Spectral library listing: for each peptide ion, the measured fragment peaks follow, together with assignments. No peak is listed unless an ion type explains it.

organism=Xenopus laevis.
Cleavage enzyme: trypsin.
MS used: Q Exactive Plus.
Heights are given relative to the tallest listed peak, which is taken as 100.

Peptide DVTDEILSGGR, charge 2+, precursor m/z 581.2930
84.045	12	imm. E-H2O
86.097	54	imm. L/I
88.040	4	a1
102.055	10	imm. E
175.119	16	y1
187.107	100	a2
215.102	38	b2
215.138	15	internal EI-CO
217.081	23	internal TD
232.139	3	y2
243.133	4	internal EI
245.075	4	internal DE
289.160	12	y3
298.140	4	b3-H2O
316.148	3	b3
346.123	17	internal TDE
359.166	3	y4-NH3
376.192	31	y4
459.207	4	internal TDEI
489.277	48	y5
602.361	35	y6
713.396	4	y7-H2O
731.404	28	y7
846.427	29	y8
929.470	4	y9-H2O
947.475	53	y9
Confidence: confident, 99%

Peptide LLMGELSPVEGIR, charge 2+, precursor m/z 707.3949
102.055	7	imm. E
104.053	18	imm. M
175.118	17	y1
187.070	7	internal GE
189.068	17	internal MG
199.180	100	a2
201.123	5	internal LS
217.136	7	internal LM-CO
227.175	70	b2
245.132	7	internal LM
300.154	17	internal GEL
318.111	24	internal MGE
335.697	5	y6++
345.222	15	y3
387.187	4	internal GELS
431.193	8	internal LMGE
474.265	14	y4
670.385	69	y6
757.418	77	y7
870.501	55	y8
999.537	15	y9
1056.565	79	y10
1187.606	69	y11
Confidence: confident, 99%